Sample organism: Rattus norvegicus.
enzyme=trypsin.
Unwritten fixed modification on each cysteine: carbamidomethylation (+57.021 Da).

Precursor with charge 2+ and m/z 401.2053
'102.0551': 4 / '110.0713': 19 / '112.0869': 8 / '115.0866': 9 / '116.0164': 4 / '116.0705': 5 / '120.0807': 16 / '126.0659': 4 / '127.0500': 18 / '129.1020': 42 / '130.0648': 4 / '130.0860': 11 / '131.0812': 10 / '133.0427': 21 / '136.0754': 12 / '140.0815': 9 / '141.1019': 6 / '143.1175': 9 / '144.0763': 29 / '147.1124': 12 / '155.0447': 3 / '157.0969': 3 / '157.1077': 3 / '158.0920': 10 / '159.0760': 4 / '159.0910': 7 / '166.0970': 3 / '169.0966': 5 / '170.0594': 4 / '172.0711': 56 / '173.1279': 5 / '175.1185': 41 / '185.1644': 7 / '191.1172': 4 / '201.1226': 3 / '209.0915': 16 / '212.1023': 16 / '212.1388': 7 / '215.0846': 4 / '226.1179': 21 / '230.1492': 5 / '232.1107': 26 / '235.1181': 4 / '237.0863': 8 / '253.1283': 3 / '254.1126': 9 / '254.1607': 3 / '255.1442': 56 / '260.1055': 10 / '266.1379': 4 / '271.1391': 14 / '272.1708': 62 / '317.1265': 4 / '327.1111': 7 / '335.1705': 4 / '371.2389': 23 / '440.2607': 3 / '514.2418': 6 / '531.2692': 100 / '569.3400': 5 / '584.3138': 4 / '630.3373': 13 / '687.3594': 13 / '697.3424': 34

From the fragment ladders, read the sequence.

With m/z 401.2053 and charge 2+, the precursor has a neutral mass of 800.396 Da.

Start at 19.018 (water plus a proton) and follow the y series from the C-terminus:
y1 175.1185: +156.1007 = R
y2 272.1708: +97.0523 = P
y3 371.2389: +99.0681 = V
y4 531.2692: +160.0303 = C(+57.02)
y5 630.3373: +99.0681 = V
y6 687.3594: +57.0221 = G
Beyond the last y ion, up to the whole peptide (MH+): 114.04 = N

b ladder, read from the N-terminal end, beginning with a proton (1.007):
b2 172.0711: +171.0638 = maybe G + N; order not shown
b3 271.1391: +99.0680 = V

NGVCVPR matches; calculated mass 800.396 Da.

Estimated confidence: 99%
Marked peaks:
imm. R-NH3 112.0869
internal GV-CO 129.1020
imm. C(cam) 133.0427
a2 144.0763
b2-NH3 155.0447
internal GV 157.0969
y1-H2O 157.1077
y1-NH3 158.0920
b2 172.0711
y1 175.1185
internal VC-CO 232.1107
b3-H2O 253.1283
b3-NH3 254.1126
y2-H2O 254.1607
y2-NH3 255.1442
internal VC 260.1055
y4²⁺ 266.1379
b3 271.1391
y2 272.1708
internal GVC 317.1265
y3 371.2389
y4-NH3 514.2418
y4 531.2692
y5 630.3373
y6 687.3594